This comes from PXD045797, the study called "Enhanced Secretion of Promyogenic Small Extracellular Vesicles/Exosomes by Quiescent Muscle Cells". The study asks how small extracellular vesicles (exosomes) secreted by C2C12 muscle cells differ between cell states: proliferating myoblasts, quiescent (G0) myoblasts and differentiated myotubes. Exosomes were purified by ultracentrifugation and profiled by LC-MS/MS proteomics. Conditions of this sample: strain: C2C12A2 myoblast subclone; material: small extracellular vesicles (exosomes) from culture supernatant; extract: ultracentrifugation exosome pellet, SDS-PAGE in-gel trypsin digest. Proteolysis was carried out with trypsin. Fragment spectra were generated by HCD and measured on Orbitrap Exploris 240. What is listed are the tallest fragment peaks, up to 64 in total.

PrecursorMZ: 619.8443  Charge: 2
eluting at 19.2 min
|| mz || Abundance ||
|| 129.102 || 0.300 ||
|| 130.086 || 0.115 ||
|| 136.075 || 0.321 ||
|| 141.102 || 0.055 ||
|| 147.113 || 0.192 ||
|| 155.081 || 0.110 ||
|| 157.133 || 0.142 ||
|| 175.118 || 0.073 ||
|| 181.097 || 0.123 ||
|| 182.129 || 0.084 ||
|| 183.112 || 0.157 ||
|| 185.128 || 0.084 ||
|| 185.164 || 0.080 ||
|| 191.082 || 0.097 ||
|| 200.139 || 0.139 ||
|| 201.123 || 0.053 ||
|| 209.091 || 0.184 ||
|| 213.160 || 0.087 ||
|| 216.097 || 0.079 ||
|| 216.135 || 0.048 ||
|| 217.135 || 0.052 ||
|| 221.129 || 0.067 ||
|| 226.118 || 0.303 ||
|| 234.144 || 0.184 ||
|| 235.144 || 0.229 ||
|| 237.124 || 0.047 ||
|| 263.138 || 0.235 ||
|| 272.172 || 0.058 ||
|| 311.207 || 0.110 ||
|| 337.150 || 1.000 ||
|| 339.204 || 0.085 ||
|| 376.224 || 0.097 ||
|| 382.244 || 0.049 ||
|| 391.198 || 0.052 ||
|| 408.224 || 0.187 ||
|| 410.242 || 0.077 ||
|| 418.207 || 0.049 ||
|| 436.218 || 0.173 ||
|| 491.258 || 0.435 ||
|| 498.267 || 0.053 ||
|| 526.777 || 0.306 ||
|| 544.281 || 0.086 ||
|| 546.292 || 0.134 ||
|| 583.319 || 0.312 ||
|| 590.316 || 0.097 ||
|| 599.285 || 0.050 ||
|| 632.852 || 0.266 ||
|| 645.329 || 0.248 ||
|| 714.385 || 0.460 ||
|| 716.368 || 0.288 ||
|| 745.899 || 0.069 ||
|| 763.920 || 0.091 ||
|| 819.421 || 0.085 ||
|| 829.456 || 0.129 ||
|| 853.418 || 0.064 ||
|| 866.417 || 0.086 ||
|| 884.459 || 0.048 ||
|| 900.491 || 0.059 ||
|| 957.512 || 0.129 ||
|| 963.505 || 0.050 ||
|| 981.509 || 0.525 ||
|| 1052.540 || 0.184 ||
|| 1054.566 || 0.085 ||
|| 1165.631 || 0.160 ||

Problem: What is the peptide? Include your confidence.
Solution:
1. ALPGALATSGQPR (99%)

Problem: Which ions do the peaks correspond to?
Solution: 716.368 -> y7, 645.329 -> y6, 157.133 -> a2, 829.456 -> y8, 957.512 -> y10, 311.207 -> a4, 544.281 -> y5, 1054.566 -> y11, 339.204 -> b4, 185.128 -> b2, 410.242 -> b5, 175.118 -> y1, 900.491 -> y9, 272.172 -> y2, 382.244 -> a5

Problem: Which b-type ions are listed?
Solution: b2, b4 and b5.

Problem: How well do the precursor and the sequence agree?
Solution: The theoretical m/z is 619.8462, which gives an error of -3.1 ppm.